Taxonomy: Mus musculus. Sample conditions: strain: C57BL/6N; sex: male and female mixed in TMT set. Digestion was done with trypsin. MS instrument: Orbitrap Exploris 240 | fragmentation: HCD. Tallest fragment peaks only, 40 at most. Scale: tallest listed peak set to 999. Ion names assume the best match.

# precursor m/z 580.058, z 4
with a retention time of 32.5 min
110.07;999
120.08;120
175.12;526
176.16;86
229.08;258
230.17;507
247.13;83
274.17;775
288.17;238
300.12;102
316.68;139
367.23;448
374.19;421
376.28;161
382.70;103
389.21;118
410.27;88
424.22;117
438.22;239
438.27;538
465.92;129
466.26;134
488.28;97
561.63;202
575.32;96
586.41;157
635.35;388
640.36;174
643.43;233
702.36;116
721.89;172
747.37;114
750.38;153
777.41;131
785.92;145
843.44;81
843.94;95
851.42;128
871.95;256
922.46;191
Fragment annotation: y1 (175.12), y3 (389.21), y4 (488.28), y5 (635.35), y6 (750.38), y7 (851.42), y8 (922.46), y9^2+ (640.36), y10^2+ (721.89), y11^2+ (785.92), y12^2+ (843.44), y13^2+ (871.95), b1 (367.23), b2 (438.27), b3 (575.32), b3^2+ (288.17), b4^2+ (316.68), b5 (747.37), b5^2+ (374.19), b6^2+ (438.22), b8^3+ (465.92), b11^3+ (561.63), y11-17^2+ (777.41), a2 (410.27), immonium H (110.07), immonium F (120.08), cleaved tag (230.17), b8^3+ iso1 (466.26), y12^2+ iso1 (843.94)
Leading candidate: [+229.1629]-HAHGDQYK[+229.1629]ATDFVVDR (confident)
Modified residues: a TMT 6/10/11-plex tag on the N-terminus and a TMT 6/10/11-plex tag on K8
Explained intensity: 76%
Cleavages seen: 14 of 15
Source protein: Isocitrate dehydrogenase [NADP], mitochondrial (Idh2, P54071)
Location: 173-188
Protein's organism: Mus musculus
Precursor neutral mass: 2316.203 Da
Residues whose order the peaks leave open: V14-D15